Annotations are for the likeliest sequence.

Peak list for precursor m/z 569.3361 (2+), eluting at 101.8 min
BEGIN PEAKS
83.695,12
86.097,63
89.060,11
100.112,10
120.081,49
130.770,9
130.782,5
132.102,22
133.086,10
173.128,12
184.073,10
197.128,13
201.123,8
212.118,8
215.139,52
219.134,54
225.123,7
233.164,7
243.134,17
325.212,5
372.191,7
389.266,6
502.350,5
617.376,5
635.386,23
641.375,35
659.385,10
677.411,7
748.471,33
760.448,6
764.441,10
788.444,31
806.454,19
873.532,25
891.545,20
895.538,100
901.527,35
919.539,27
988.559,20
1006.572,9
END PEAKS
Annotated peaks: immonium L/I 86.097 | immonium F 120.081 | y1 132.102 | y2-18 201.123 | a2 215.139 | y2 219.134 | b2-18 225.123 | b2 243.134 | b3-18 372.191 | y5-18 617.376 | y5 635.386 | b5-18 641.375 | b5 659.385 | y6 748.471 | b6-18 788.444 | b6 806.454 | a7 891.545 | y7 895.538 | b7-18 901.527 | b7 919.539 | b8-18 988.559 | b8 1006.572
Call: ELFLRFISL (prob. 99%)
Error: -1.5 ppm
Explained intensity: 79%
Backbone bonds with an ion: 7 of 8
Protein: Translation initiation factor eIF2B subunit alpha (EIF2B1, Q14232)
Species: Homo sapiens
Neutral mass: 1136.658 Da
Order not shown by the fragments: E1-L2

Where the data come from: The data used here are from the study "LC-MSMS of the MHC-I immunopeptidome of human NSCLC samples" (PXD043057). The sample under study is from Homo sapiens. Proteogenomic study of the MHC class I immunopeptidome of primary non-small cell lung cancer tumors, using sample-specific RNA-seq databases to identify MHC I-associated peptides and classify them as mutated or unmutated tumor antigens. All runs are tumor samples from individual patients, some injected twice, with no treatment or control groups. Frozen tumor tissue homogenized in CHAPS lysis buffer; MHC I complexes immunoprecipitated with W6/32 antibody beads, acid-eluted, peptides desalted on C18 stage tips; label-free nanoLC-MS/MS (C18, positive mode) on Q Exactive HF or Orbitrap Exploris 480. Sample conditions: material: lung tumor tissue; clinical group: non-small cell lung carcinoma; extract: MHC class I immunoprecipitation (W6/32), eluted peptides. No protease was added before measurement.